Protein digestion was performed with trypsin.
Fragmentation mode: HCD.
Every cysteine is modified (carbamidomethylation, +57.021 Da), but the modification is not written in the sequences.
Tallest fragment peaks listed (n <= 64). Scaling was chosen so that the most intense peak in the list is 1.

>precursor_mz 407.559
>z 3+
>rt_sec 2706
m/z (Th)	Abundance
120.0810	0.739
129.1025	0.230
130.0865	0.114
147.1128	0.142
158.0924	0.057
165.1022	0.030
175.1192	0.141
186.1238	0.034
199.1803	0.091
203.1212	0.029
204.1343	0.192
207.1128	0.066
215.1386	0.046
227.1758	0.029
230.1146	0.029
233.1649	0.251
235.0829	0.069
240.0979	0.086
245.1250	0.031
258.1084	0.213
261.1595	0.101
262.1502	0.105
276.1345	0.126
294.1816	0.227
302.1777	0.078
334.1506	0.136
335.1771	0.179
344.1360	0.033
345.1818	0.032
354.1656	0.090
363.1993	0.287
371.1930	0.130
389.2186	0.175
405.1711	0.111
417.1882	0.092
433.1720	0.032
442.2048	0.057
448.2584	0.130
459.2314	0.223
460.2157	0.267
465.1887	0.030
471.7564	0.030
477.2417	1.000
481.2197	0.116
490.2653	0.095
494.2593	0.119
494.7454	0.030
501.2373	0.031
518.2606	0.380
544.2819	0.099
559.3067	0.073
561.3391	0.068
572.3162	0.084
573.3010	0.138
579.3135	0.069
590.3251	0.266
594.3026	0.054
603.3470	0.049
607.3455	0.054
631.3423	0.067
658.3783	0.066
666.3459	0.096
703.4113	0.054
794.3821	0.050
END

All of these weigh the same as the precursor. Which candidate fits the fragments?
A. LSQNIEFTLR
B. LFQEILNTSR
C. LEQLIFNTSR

LFQEILNTSR, listed as B.

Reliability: 0.99
What each peak is:
imm(F): 120.0810
y1-NH3: 158.0924
y1: 175.1192
int IL-CO: 199.1803
int IL: 227.1758
int QE-CO: 230.1146
a2: 233.1649
int QE-H2O: 240.0979
y2-NH3: 245.1250
int QE: 258.1084
b2: 261.1595
y2: 262.1502
int FQ: 276.1345
y3: 363.1993
int QEI: 371.1930
b3: 389.2186
y4-H2O: 459.2314
y4-NH3: 460.2157
y8-H2O^2: 471.7564
y4: 477.2417
a4: 490.2653
b4-NH3: 501.2373
b4: 518.2606
y5-H2O: 572.3162
y5-NH3: 573.3010
y5: 590.3251
a5: 603.3470
b5: 631.3423
y6: 703.4113